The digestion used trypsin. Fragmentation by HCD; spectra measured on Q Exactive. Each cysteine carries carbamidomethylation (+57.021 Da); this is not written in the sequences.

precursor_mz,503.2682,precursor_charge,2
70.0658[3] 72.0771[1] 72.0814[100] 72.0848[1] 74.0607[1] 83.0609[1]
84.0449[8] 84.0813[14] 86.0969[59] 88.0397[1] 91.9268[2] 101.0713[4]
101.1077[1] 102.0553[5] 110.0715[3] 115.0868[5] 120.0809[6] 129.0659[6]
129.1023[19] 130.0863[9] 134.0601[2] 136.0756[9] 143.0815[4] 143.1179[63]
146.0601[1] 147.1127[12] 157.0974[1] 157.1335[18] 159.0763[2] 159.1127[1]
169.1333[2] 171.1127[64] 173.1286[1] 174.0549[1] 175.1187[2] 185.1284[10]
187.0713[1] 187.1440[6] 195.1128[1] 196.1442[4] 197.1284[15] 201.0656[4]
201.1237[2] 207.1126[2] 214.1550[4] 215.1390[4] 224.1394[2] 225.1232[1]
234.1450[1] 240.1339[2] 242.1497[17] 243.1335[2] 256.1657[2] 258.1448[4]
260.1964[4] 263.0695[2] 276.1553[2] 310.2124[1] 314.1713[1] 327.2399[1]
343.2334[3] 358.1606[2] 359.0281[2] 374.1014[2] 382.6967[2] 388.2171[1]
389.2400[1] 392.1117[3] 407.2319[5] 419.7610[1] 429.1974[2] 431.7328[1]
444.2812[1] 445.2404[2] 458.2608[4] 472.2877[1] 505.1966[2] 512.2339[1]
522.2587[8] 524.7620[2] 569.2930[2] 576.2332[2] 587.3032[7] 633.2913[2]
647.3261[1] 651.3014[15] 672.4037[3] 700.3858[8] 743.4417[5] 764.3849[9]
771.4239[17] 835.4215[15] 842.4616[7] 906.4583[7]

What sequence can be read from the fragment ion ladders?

The precursor ion at m/z 503.2682 carries charge 2+, so its neutral mass is 1004.522 Da.

Reading from the C-terminal end, the y series starts at water plus a proton (19.018):
y1 147.1127: +128.0949 = K
y2 260.1964: +113.0837 = L/I
y3 407.2319: +147.0355 = M(+15.99)
y4 522.2587: +115.0268 = D
y5 651.3014: +129.0427 = E
y6 764.3849: +113.0835 = L/I
y7 835.4215: +71.0366 = A
y8 906.4583: +71.0368 = A
Interval from the last y ion to the full peptide (MH+): 99.07 = V

The b-ion series, read from the N-terminus, with a start of 1.007 (one proton):
b2 171.1127: +170.1054 = possibly A + V, or G + L/I (order not shown)
b3 242.1497: +71.0370 = A

Result: VAALEDM(+15.99)LK, 1004.521 Da (calculated). The steps do not tell L from I, so the letters chosen there are not shown by the ladders.

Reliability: 0.99
Matched peaks: 72.0814 = V immonium, 171.1127 = b2, 143.1179 = a2, 86.0969 = L/I immonium, 129.1023 = y1-H2O, 157.1335 = internal AL-CO, 242.1497 = b3, 771.4239 = y7-CH4SO, 835.4215 = y7, 651.3014 = y5, 84.0813 = K-NH3 immonium, 147.1127 = y1, 185.1284 = internal AL, 130.0863 = y1-NH3, 764.3849 = y6, 700.3858 = y6-CH4SO, 84.0449 = E-H2O immonium, 522.2587 = y4, 906.4583 = y8, 587.3032 = y5-CH4SO, 842.4616 = y8-CH4SO, 407.2319 = y3, 102.0553 = E immonium, 115.0868 = internal AA-CO, 143.0815 = internal AA, 214.1550 = a3, 215.1390 = internal LE-CO, 458.2608 = y4-CH4SO, 260.1964 = y2, 343.2334 = y3-CH4SO, 392.1117 = internal EDM(+15.99), 382.6967 = y6(2+), 374.1014 = internal EDM(+15.99)-H2O, 256.1657 = internal AAL, 633.2913 = y5-H2O, 358.1606 = internal LED, 243.1335 = internal LE, 224.1394 = b3-H2O, 505.1966 = internal LEDM(+15.99), 263.0695 = internal DM(+15.99), 429.1974 = internal ALED, 101.1077 = K immonium, 88.0397 = D immonium, 314.1713 = internal ALE, 225.1232 = internal LE-H2O